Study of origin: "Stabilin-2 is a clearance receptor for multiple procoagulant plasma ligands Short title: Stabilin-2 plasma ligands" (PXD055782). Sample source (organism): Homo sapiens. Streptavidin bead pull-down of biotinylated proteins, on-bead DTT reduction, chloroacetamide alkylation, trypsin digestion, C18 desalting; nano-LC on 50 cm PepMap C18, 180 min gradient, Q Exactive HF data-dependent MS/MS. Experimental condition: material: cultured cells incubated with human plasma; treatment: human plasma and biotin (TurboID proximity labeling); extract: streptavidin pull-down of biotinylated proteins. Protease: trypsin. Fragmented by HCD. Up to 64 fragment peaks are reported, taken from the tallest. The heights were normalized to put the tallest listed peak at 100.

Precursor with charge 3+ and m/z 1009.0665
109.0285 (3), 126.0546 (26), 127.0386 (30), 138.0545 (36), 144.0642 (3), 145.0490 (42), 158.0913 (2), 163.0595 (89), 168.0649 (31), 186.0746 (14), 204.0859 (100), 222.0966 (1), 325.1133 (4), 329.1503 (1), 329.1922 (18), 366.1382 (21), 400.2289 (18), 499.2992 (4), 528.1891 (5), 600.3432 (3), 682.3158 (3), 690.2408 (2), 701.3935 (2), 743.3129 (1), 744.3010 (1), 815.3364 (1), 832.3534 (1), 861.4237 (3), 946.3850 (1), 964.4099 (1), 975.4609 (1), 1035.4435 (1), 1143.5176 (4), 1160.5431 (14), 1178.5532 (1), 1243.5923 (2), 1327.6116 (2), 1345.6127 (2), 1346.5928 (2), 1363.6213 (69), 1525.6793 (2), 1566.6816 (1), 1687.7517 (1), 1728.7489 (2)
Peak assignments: HexNAc fragment at 138.05 | HexNAc fragment at 144.06 | a2 at 158.09 | HexNAc-2H2O at 168.06 | HexNAc-H2O at 186.07 | HexNAc at 204.09 | y3 at 329.19 | HexHexNAc at 366.14 | y4 at 400.23 | y5 at 499.30 | Hex2HexNAc at 528.19 | y6 at 600.34 | Y1²⁺ at 682.32 | y7 at 701.39 | b7-H2O at 743.31 | b7-NH3 at 744.30 | b8-NH3 at 815.34 | b8 at 832.35 | y8 at 861.42 | y9 at 975.46 | Y0 at 1160.54 | Y1 at 1363.62 | Y2 at 1566.68 | Y3 at 1728.75
Proposed sequence: NAN(HexNAc2Hex9)C(cam)TTVAPGR - 0.90
PTMs: an N-glycan of composition HexNAc2Hex9 on N3 and carbamidomethylation on C4; Chemical formula: C115H193N19O72S; Precursor mass error: +1.0 ppm; Protein match: Stabilin-2 (STAB2, Q8WWQ8); Protein positions: 335-345; Taxon: Homo sapiens; Measured neutral mass: 3024.178 Da; Stretches of unproven order: N1-A2, P9-R11